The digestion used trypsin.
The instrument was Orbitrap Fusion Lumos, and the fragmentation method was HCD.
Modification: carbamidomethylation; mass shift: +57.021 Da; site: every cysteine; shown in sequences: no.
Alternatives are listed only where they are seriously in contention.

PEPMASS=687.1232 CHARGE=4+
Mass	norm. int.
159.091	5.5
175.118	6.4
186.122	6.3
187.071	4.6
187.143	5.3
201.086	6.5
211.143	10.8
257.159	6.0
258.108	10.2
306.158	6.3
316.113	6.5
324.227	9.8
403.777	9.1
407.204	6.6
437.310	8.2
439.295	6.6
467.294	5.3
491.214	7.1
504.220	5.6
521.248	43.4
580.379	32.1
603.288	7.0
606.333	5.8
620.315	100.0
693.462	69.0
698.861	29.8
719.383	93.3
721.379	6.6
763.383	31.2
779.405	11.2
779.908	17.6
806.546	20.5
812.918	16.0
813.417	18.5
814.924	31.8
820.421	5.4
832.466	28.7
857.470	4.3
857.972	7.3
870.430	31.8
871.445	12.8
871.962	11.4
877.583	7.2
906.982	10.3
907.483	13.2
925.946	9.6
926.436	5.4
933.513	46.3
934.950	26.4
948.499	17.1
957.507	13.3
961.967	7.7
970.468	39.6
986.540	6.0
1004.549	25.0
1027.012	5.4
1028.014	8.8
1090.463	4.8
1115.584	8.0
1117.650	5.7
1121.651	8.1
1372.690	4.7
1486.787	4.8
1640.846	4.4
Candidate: AGKPLLIIAEDVEGEALATLVVNTMR, carrying a sodium ion in place of a proton (+21.982 Da) at an undetermined site (0.90)
Measured neutral mass: 2744.464 Da
Peaks accounted for:
* 620.315 = y5
* 719.383 = y6
* 693.462 = b7
* 933.513 = y8
* 521.248 = y4
* 970.468 = y18 2+
* 580.379 = b6
* 814.924 = b16 2+
* 870.430 = y16 2+
* 763.383 = y14 2+
* 698.861 = y13 2+
* 832.466 = y7
* 934.950 = y17 2+
* 1004.549 = y9
* 806.546 = b8
* 813.417 = y15 2+ 13C
* 779.908 = b15 2+ 13C
* 948.499 = b19-H2O 2+
* 812.918 = y15 2+
* 957.507 = b19 2+
* 907.483 = b18 2+ 13C
* 779.405 = b15 2+
* 211.143 = PL internal
* 906.982 = b18 2+
* 324.227 = PLL internal
* 925.946 = y17-H2O 2+
* 403.777 = b8 2+
* 437.310 = PLLI internal
* 1121.651 = b11
* 877.583 = b9
* 603.288 = y5-NH3
* 439.295 = b9 2+
* 407.204 = y3
* 316.113 = AED internal
* 201.086 = AE internal
* 175.118 = y1
* 186.122 = GK internal
* 306.158 = y2
* 986.540 = y9-H2O
* 257.159 = b3
* 504.220 = y4-NH3
* 926.436 = y17-NH3 2+
* 1027.012 = y19 2+
* 467.294 = b5
* 187.071 = EG internal